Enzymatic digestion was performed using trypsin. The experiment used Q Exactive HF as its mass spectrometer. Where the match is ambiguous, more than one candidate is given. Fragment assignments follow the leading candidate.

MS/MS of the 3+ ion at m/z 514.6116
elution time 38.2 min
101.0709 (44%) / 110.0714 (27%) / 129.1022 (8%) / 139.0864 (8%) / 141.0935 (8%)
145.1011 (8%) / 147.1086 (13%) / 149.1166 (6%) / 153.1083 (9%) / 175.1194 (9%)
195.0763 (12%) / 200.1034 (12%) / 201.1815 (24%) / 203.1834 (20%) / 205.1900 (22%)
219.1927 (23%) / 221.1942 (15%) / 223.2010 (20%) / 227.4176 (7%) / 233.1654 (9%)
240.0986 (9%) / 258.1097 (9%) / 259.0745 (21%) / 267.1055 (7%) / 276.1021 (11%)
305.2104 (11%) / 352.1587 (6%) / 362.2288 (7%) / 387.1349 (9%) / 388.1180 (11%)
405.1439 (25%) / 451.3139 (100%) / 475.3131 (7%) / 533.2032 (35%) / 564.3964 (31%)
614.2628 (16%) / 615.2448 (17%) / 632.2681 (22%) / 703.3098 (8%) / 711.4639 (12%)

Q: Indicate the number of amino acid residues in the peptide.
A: Its length is 10 residues.

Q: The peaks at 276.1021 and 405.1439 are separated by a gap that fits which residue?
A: The spacing comes out at 129.0418. That corresponds to glutamate (E), residue mass 129.0426.

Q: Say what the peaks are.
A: 451.3139 = y1 +K[+304.2054], 564.3964 = y2 +L, 711.4639 = y3 +F, 276.1021 = b2 +QM[+15.9949], 405.1439 = b3 +E, 533.2032 = b4 +Q, 632.2681 = b5 +V, 703.3098 = b6 +A, 259.0745 = b2-NH3, 387.1349 = b3-H2O, 388.1180 = b3-NH3, 614.2628 = b5-H2O, 615.2448 = b5-NH3, 101.0709 = a1, 200.1034 = internal AQ, 240.0986 = internal EQ-H2O, 258.1097 = internal EQ, 305.2104 = tag ion

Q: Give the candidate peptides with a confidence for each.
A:
#1 QM[+15.9949]EQVAQFLK[+304.2054], probability 99%

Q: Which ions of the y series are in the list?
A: y1, y2 and y3.

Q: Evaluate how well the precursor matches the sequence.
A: Compared with the calculated m/z (514.6148), the error amounts to -6.2 ppm.